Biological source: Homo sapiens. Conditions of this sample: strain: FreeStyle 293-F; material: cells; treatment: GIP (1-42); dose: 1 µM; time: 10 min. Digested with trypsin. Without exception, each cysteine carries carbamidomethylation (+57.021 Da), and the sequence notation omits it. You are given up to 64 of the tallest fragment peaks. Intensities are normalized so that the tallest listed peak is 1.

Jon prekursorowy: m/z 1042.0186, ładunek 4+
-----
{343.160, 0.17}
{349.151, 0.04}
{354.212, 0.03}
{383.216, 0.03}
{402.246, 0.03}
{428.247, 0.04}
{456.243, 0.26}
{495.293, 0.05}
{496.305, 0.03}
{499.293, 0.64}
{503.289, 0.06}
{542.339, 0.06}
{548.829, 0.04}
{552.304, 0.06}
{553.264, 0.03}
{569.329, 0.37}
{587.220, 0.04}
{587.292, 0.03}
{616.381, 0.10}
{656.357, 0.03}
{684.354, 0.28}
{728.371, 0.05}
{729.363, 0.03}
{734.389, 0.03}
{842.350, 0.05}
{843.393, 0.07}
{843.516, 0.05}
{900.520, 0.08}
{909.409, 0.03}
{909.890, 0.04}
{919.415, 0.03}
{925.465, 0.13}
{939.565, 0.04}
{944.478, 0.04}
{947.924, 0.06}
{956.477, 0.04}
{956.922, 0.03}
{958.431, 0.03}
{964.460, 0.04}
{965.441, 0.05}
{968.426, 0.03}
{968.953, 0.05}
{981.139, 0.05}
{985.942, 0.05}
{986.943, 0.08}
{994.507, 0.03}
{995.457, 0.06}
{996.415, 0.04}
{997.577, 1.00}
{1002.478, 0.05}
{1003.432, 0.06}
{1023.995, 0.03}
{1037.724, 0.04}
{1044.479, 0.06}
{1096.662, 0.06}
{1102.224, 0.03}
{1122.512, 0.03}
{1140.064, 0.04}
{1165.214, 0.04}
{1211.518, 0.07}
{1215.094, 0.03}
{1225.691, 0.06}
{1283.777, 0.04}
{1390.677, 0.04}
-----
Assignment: IDNLIDPGSPFLELSQFAGYQLYDNEEVPGGGIITGIGR
Reliability: fairly confident
Modifications: none
Calculated monoisotopic mass: 4164.0692 Da
Explained intensity: 67%
Bonds covered: 15 of 38
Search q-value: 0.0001
Protein match: Methylcrotonoyl-CoA carboxylase beta chain, mitochondrial (MCCC2, Q9HCC0)
Protein positions: 87-125
Taxon: Homo sapiens
Order taken from the database: I1-N3, P7-S9, P10-F17, A18-Y20, Q21-E26, G31-I33, G36-R39
Identified fragments: y11 at 997.577, y11^2 at 499.293, b5 at 569.329, b6 at 684.354, b4 at 456.243, b3 at 343.160, b9 at 925.465, y6 at 616.381, y10 at 900.520, y5 at 503.289, b5-NH3 at 552.304, y12 at 1096.662, y13 at 1225.691, internal PGGGII at 495.293, y9 at 843.516, y12^2 at 548.829, internal GYQ at 349.151, a4 at 428.247, y22^2 at 1140.064, a6 at 656.357, y19^2 at 994.507, y4 at 402.246